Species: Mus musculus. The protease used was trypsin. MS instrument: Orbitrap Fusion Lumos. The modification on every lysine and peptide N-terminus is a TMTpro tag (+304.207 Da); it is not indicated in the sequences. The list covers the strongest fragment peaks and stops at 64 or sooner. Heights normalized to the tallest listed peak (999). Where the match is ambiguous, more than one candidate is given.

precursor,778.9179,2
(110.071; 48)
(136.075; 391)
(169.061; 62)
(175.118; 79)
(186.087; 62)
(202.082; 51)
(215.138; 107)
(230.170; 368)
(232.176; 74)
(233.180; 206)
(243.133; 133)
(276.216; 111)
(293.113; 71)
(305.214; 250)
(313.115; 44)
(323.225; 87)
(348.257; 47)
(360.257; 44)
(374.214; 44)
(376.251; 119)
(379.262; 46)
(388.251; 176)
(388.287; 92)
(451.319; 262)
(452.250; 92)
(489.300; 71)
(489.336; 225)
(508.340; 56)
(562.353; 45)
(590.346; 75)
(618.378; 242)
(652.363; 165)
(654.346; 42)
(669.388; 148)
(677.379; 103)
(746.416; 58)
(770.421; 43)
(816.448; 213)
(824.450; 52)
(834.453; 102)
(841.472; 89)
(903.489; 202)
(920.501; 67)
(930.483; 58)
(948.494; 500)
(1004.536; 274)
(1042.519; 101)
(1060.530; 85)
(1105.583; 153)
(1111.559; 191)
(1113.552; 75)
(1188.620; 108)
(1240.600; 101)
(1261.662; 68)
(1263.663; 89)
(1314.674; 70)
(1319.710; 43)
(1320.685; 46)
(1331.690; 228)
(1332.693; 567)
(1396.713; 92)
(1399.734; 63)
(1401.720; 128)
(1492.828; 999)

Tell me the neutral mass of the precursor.
Computed: 1555.821 Da. Method: (m/z − 1.00728) × 2.

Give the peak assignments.
  305.21 tag ion
  451.32 y1
  452.25 b1
  489.30 b2-CH4SO
  590.35 b3-CH4SO
  652.36 y2-NH3
  654.35 b3
  669.39 y2
  677.38 b4-CH4SO
  816.45 y3
  824.45 b5-CH4SO
  903.49 y4
  1004.54 y5
  1042.52 b6-CH4SO
  1105.58 y6

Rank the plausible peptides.
M[Oxidation]TTSFW[Dioxidation]K
Match probability: 90%
Close rivals: none close

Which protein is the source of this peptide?
Large ribosomal subunit protein bL35m (Mrpl35, Q9CQL6), residues 161 to 167.

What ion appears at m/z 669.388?
Ion: y2. m/z: 669.388. Corresponds to the last 2 residues (WK), charge 1+.